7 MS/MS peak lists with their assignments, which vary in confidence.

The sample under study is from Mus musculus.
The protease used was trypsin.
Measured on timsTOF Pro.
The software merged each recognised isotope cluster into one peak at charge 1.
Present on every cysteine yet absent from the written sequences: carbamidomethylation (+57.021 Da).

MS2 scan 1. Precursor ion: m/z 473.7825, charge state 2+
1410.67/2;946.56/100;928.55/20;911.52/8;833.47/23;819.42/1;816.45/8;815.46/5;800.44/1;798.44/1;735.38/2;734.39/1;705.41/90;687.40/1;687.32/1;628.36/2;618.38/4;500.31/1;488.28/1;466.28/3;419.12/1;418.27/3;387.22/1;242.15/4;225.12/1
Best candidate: LQSK(lac)VTAK (prob. 0.75) or other (prob. 0.25)
Annotation:
m/z 225.12: b(2)-NH3
m/z 242.15: b(2)
m/z 387.22: internal SK(lac)V
m/z 418.27: y(4)
m/z 618.38: y(5)
m/z 628.36: b(5)
m/z 687.40: y(6)-H2O
m/z 705.41: y(6)
m/z 800.44: b(7)
m/z 815.46: y(7)-H2O
m/z 816.45: y(7)-NH3
m/z 833.47: y(7)
m/z 946.56: prec

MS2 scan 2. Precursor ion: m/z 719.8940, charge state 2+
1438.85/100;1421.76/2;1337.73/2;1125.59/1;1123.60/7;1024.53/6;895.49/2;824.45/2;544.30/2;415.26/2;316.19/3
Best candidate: TK(hib)VEAFQTTISK (prob. 0.40) or other (prob. 0.60)
Annotation:
m/z 316.19: b(2)
m/z 415.26: b(3)
m/z 544.30: b(4)
m/z 824.45: y(7)
m/z 895.49: y(8)
m/z 1024.53: y(9)
m/z 1123.60: y(10)
m/z 1337.73: y(11)

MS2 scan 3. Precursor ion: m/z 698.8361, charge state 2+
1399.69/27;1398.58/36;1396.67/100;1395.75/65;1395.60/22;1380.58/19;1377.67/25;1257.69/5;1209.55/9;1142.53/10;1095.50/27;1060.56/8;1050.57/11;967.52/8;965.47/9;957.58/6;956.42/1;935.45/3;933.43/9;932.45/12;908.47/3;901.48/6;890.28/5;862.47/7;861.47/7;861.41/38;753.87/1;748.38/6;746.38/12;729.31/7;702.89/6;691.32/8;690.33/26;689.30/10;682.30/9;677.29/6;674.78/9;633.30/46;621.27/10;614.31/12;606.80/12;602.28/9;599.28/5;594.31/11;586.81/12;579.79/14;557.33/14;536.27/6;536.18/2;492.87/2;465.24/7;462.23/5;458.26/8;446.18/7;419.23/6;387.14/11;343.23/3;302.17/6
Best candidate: SK(hib)YADLSDAANR (prob. 0.40) or other (prob. 0.60)
Annotation:
m/z 302.17: b(2)
m/z 465.24: b(3)
m/z 536.27: b(4)
m/z 633.30: y(6)
m/z 690.33: prec-NH3^2+
m/z 746.38: y(7)
m/z 861.41: y(8)
m/z 932.45: y(9)
m/z 1095.50: y(10)
m/z 1396.67: prec

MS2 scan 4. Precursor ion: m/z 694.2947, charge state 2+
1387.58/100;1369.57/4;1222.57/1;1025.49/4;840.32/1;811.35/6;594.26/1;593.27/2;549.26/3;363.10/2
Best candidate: SDCK(hib)DFASESR (prob. 0.40) or other (prob. 0.60)
Annotation:
m/z 363.10: b(3)
m/z 549.26: y(5)
m/z 593.27: y(9)^2+
m/z 811.35: y(7)
m/z 1025.49: y(8)
m/z 1387.58: prec

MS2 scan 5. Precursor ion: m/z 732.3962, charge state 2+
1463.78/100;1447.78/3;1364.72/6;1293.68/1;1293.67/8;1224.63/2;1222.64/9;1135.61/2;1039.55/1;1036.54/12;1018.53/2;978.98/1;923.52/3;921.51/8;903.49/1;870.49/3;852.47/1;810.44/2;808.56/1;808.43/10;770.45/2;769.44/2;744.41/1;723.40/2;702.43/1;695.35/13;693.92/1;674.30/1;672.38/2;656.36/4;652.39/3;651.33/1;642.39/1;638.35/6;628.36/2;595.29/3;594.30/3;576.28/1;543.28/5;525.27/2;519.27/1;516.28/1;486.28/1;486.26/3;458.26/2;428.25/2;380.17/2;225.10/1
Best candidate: VAASVDLITK(hib)SHH (prob. 0.90)
Annotation:
m/z 380.17: y(3)
m/z 428.25: b(5)
m/z 525.27: b(6)-H2O
m/z 543.28: b(6)
m/z 576.28: y(4)-H2O
m/z 594.30: y(4)
m/z 628.36: a(7)
m/z 638.35: b(7)-H2O
m/z 656.36: b(7)
m/z 695.35: y(5)
m/z 723.40: prec-H2O^2+
m/z 769.44: b(8)
m/z 808.43: y(6)
m/z 852.47: b(9)-H2O
m/z 870.49: b(9)
m/z 903.49: y(7)-H2O
m/z 921.51: y(7)
m/z 1018.53: y(8)-H2O
m/z 1036.54: y(8)
m/z 1135.61: y(9)
m/z 1222.64: y(10)
m/z 1293.68: y(11)
m/z 1364.72: y(12)
m/z 1463.78: prec

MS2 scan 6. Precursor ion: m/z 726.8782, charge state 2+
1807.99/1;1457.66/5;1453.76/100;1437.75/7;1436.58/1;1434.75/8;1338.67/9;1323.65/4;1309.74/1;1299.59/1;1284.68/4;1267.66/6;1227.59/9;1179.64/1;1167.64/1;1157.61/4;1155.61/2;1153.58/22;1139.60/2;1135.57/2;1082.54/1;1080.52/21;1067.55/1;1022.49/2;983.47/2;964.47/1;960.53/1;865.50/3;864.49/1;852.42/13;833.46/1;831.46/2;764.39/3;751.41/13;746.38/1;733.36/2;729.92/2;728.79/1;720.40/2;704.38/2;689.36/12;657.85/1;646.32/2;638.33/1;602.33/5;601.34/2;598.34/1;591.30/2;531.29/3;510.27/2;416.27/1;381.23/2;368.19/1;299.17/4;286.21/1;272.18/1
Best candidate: LWSK(hib)YSADQIR (prob. 0.90)
Annotation:
m/z 272.18: a(2)
m/z 416.27: y(3)
m/z 531.29: y(4)
m/z 601.34: b(4)
m/z 602.33: y(5)
m/z 689.36: y(6)
m/z 746.38: b(5)-H2O
m/z 764.39: b(5)
m/z 852.42: y(7)
m/z 1135.57: y(9)-H2O
m/z 1153.58: y(9)

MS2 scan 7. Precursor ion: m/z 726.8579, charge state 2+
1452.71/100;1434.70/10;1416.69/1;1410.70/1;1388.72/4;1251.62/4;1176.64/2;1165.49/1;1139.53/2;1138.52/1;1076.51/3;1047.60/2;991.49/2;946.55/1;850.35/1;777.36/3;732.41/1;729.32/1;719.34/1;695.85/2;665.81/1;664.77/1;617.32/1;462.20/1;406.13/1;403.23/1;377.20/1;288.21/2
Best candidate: M(ox)EETK(hib)ELITEK (prob. 0.40) or other (prob. 0.60)
Annotation:
m/z 377.20: y(3)
m/z 406.13: b(3)
m/z 732.41: y(6)
m/z 850.35: b(6)
m/z 946.55: y(7)
m/z 1047.60: y(8)
m/z 1076.51: b(8)
m/z 1176.64: y(9)
m/z 1452.71: prec